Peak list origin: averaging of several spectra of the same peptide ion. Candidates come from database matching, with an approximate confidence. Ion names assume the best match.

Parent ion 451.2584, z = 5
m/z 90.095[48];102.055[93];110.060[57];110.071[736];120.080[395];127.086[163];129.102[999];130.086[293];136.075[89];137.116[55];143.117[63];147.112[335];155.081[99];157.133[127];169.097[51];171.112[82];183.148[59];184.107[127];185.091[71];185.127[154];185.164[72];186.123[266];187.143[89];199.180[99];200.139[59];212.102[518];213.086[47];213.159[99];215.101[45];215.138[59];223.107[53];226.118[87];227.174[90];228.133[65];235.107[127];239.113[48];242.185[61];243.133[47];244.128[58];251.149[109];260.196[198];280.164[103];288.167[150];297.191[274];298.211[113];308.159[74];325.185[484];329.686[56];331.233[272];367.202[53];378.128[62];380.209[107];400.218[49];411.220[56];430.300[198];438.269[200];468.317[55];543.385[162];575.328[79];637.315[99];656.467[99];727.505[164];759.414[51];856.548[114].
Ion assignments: y1 = 147.112, y2 = 260.196, y3 = 331.233, y4 = 430.300, y5 = 543.385, y6 = 656.467, y7 = 727.505, y8 = 856.548, b2 = 215.101, y1-H2O = 129.102, y1-NH3 = 130.086, y2-H2O = 242.185, int ALL = 298.211, int DFD = 378.128, imm. E = 102.055, imm. F = 120.080
Sequence: VDFDADKLK[Label:13C(6)15N(2)]ENLEALLVALK
P(correct): 90%
Modified residues: a heavy SILAC label on K9
Molecular formula: C96[13C]6H170N22[15N]2O32
Calculated monoisotopic mass: 2251.2555 Da
Share of listed intensity explained: 38%
Bond coverage: 9 of 19
Taxon: Escherichia coli
Order not shown by the fragments: V1-D2, F3-L12

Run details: The analysed material came from Escherichia coli. How were the ions fragmented? By HCD.